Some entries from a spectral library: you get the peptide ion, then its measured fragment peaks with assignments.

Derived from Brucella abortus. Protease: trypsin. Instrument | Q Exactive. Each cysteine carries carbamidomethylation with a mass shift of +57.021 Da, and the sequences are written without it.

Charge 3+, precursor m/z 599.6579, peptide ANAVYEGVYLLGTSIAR
993.573 (13.95) [y9] 830.499 (10.94) [y8] 717.430 (45.04) [y7] 614.587 (7.04) 604.341 (100.00) [y6] 586.328 (12.33) [y6-H2O] 581.396 (12.28) 547.319 (9.79) [y5] 257.126 (9.69) [b3] 244.132 (7.30)
201.124 (7.06) [internal-SI] 186.088 (27.93) [b2] 175.120 (8.70) [y1] 136.076 (45.04) [immonium Y] 120.081 (12.49)
How sure: 99%

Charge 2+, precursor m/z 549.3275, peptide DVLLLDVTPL
669.380 (1.56) [b6] 554.355 (1.76) [b5] 542.319 (4.43) 526.361 (1.65) [a5] 524.305 (2.14) 506.293 (1.49) 455.284 (5.34) [internal-LLLD] 441.272 (12.56) [b4] 429.234 (6.07) [internal-LDVT] 413.272 (2.14)
411.224 (3.92) 396.248 (1.35) 342.201 (8.16) [internal-LLD] 330.201 (5.91) [y3] 328.187 (31.32) [b3] 316.150 (7.25) [internal-DVT] 299.063 (1.52) 298.141 (2.00) [internal-DVT-H2O] 283.167 (1.58) 239.095 (10.54)
229.155 (100.00) [y2] 227.174 (9.06) [internal-LL] 225.044 (1.98) 221.084 (1.99) 215.103 (30.42) [b2] 201.124 (2.33) [internal-VT] 199.181 (6.07) [internal-LL-CO] 187.108 (34.59) [a2] 171.113 (1.78) 159.060 (1.25)
142.086 (2.33) 127.087 (1.73)
How sure: 99%